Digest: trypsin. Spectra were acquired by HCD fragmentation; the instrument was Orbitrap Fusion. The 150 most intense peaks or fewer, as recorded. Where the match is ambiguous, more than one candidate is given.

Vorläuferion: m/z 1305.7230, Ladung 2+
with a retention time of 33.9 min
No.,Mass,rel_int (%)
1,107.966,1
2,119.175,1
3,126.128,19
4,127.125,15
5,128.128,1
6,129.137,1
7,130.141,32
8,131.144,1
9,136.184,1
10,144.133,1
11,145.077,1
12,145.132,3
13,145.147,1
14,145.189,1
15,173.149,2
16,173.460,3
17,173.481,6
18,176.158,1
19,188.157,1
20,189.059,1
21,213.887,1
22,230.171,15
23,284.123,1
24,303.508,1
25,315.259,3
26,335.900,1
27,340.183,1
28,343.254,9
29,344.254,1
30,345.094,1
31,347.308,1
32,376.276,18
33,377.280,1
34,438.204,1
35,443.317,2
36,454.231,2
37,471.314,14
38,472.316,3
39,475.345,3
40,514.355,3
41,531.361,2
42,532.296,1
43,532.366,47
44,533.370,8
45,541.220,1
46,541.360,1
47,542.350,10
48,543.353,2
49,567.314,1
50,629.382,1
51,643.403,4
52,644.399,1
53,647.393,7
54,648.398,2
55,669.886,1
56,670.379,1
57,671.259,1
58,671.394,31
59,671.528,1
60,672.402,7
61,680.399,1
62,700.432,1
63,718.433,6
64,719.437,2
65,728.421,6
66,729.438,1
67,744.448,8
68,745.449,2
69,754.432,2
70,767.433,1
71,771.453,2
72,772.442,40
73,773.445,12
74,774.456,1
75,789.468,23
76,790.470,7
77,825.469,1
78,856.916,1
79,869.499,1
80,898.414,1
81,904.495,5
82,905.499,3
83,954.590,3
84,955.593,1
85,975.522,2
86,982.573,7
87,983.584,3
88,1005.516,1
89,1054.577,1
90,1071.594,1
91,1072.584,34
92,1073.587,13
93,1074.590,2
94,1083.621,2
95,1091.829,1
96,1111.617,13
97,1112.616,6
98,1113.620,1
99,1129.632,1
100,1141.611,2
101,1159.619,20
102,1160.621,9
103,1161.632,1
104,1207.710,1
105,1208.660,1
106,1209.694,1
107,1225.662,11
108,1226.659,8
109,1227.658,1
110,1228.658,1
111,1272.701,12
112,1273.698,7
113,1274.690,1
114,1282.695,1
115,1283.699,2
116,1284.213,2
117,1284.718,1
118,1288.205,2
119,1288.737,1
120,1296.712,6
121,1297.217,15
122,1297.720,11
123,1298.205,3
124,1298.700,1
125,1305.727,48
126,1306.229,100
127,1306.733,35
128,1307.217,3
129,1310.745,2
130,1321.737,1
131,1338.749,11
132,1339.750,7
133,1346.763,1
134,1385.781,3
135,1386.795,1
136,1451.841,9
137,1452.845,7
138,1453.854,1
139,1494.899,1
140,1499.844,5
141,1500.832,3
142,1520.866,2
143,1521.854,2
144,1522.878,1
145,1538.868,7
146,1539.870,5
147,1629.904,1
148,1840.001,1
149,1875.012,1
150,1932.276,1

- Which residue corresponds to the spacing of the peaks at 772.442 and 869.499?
  Here the gap is 97.057, a match for proline (P) with its residue mass of 97.053.

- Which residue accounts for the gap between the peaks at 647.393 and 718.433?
  Gap of 71.040 observed, consistent with residue mass 71.037 for alanine (A).

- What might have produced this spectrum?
  (tmt)-LQAETPLENILSPADAADGVK(tmt)
Confidence in the match: 0.99
Next best: none close

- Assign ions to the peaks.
  tag reporter (126.13); tag reporter (127.13); tag reporter (128.13); tag reporter (129.14); tag reporter (130.14); tag reporter (131.14); intact tag (230.17); PAD internal (284.12); a1 (315.26); b1 (343.25); b1 M+1 (344.25); y1 (376.28); y1 M+1 (377.28); a2 (443.32); PLEN internal (454.23); b2 (471.31); b2 M+1 (472.32); y2 (475.35); a3 (514.36); y3 (532.37); y3 M+1 (533.37); b3 (542.35); b3 M+1 (543.35); PLENI internal (567.31); y4-H2O (629.38); a4 (643.40); y4 (647.39); y4 M+1 (648.40); b4 (671.39); b4 M+1 (672.40); PLENIL internal (680.40); y5 (718.43); y5 M+1 (719.44); a5 (744.45); a5 M+1 (745.45); b5-H2O (754.43); y6-H2O (771.45); b5 (772.44); b5 M+1 (773.45); y6 (789.47); y6 M+1 (790.47); b6 (869.50); y7 (904.50); y7 M+1 (905.50); a7 (954.59); a7 M+1 (955.59); b7 (982.57); b7 M+1 (983.58); y9-H2O (1054.58); y9 (1072.58); y9 M+1 (1073.59); y9 M+2 (1074.59); a8 (1083.62); b8 (1111.62); b8 M+1 (1112.62); b8 M+2 (1113.62); y10-H2O (1141.61); y10 (1159.62); y10 M+1 (1160.62); y10 M+2 (1161.63); b9 (1225.66); b9 M+1 (1226.66); b9 M+2 (1227.66); b9 M+3 (1228.66); y11 (1272.70); y11 M+1 (1273.70); precursor-H2O++ (1296.71); precursor-NH3++ (1297.22); precursor-NH3++ M+1 (1297.72); precursor++ (1305.73); precursor++ M+1 (1306.23); precursor++ M+2 (1306.73); a10 (1310.75); b10 (1338.75); b10 M+1 (1339.75); y12 (1385.78); y12 M+1 (1386.80); b11 (1451.84); b11 M+1 (1452.85); b11 M+2 (1453.85); b12-H2O (1520.87); b12 (1538.87); b12 M+1 (1539.87); b16-H2O (1875.01)

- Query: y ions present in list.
  y1, y2, y3, y4, y5, y6, y7, y9, y10, y11 and y12.

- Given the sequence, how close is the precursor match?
  Theoretical m/z 1305.7232; mass error -0.1 ppm.

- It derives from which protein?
  Pherophorin domain-containing protein (CHLRE_04g221450v5, A0A2K3DUA6), residues 175 to 195.

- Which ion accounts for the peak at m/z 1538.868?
  m/z 1538.868 represents b12, namely the first 12 residues (LQAETPLENILS), charge 1+.